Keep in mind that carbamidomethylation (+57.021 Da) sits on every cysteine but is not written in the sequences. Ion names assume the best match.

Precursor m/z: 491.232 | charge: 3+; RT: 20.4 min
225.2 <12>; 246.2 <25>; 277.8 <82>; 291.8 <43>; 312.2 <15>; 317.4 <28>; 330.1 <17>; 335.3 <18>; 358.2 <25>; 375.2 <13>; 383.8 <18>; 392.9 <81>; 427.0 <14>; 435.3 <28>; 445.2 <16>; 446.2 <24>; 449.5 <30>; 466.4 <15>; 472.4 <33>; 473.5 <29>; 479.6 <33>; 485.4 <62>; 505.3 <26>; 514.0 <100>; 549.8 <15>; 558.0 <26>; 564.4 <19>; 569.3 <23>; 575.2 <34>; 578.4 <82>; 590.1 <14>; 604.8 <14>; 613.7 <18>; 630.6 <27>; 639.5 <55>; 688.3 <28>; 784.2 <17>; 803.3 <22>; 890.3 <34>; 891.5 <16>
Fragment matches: 246.2 y2 +VK; 446.2 y4 +EA; 575.2 y5 +E; 688.3 y6 +I; 803.3 y7 +D; 890.3 y8 +S; 558.0 y10++ +SH; 639.5 y11++ +Y; 472.4 y12+++ +H; 358.2 b3 +GHY; 445.2 b4 +S; 291.8 b5++ +H; 335.3 b6++ +S; 784.2 b7 +D; 392.9 b7++; 449.5 b8++ +I; 578.4 b10++ +EE; 613.7 b11++ +A; 383.8 b7-H2O++; 569.3 b10-H2O++; 604.8 b11-H2O++; 330.1 a3; 514.0 b9++ or y9++; 485.4 prec-H2O+++; 891.5 y8 iso1
Putative peptide: GHYSHSDIEEAVK (prob. 99%)
Modifications: none; Formula: C63H94N18O23; Monoisotopic mass: 1470.6739 Da; Share of listed intensity explained: 70%; Backbone bonds with an ion: 11 of 12; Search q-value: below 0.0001; Neutral mass: 1470.674 Da; Order taken from the database: V12-K13

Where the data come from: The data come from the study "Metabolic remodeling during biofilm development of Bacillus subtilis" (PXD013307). Sampled organism(s): Bacillus subtilis subsp. subtilis NCIB 3610 = ATCC 6051 = DSM 10. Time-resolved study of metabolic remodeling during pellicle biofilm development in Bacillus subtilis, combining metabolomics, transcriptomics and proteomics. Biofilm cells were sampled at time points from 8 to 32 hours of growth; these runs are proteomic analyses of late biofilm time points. Recorded for this sample: strain: NCIB 3610; material: pellicle biofilm cells; time: 28 h. Enzymatic digestion was performed using trypsin. The data were collected using HCD fragmentation. MS2 resolution: low (0.5 m/z tolerance).